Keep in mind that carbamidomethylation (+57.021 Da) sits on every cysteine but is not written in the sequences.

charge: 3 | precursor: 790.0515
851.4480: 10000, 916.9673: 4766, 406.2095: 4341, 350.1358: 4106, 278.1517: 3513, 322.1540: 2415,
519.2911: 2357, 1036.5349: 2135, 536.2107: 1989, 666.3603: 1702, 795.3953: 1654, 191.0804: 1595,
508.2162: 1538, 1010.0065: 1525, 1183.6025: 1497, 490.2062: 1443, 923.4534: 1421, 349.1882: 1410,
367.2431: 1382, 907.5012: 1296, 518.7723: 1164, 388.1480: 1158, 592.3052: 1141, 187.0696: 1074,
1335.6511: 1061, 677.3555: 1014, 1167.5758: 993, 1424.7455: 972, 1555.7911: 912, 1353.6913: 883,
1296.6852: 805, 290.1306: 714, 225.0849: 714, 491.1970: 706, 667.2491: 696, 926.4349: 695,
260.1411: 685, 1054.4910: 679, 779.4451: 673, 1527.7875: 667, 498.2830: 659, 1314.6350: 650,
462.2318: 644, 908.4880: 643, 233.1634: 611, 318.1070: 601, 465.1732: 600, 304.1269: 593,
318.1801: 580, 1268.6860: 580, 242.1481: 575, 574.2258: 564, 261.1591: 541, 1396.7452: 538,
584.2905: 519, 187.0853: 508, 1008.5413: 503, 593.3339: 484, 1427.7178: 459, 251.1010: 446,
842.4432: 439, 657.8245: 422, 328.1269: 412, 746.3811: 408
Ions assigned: 278.1517 is y2 +MK, 349.1882 is y3 +A, 406.2095 is y4 +G, 519.2911 is y5 +L, 666.3603 is y6 +F, 779.4451 is y7 +L, 907.5012 is y9 +GA, 1335.6511 is y13, 746.3811 is y14 2+ +R, 851.4480 is y16 2+ +PL, 916.9673 is y17 2+ +M, 1010.0065 is y18 2+ +W, 187.0696 is b2 +AD, 350.1358 is b3 +Y, 536.2107 is b4 +W, 667.2491 is b5 +M, 260.1411 is y2-H2O, 842.4432 is y16-H2O 2+, 508.2162 is a4, 233.1634 is int. LF-CO, 242.1481 is int. GAL, 261.1591 is int. LF, 318.1801 is int. FLG, 367.2431 is int. PLR, 465.1732 is int. DYW, 498.2830 is int. MPLR, 593.3339 is int. PLRPE
Leading candidate: ADYWMPLRPESDGALFLGAMK [99%]
Modifications: none; Formula: C108H162N26O30S2; Precursor error: -2.7 ppm; Intensity explained: 59%; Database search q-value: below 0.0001; Source protein: Putative Nitrite oxidoreductase, alpha subunit (NITMOv2_4538, A0A0K2GJY5); Position in protein: 345-365; Organism: Nitrospira moscoviensis; Neutral mass: 2367.133 Da; Order not fixed by the main ion series: A1-D2, P6-L7, P9-D12, G13-A14, M20-K21

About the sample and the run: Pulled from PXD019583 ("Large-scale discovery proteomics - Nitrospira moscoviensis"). Species sampled: Nitrospira moscoviensis. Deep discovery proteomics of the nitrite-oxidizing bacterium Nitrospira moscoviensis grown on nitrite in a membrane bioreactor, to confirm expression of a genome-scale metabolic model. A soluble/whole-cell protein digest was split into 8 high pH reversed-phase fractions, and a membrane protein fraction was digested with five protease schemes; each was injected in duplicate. Sample conditions: run type: fraction series; strain: M-1; genome: NZ_CP011801.1; material: cells; medium: NOB mineral salts medium with nitrite; setting: membrane bioreactor, steady state; extract: soluble protein fraction, high pH reversed-phase fractionated; fraction: high pH fraction 6. Proteolysis: trypsin. Instrument | Q Exactive.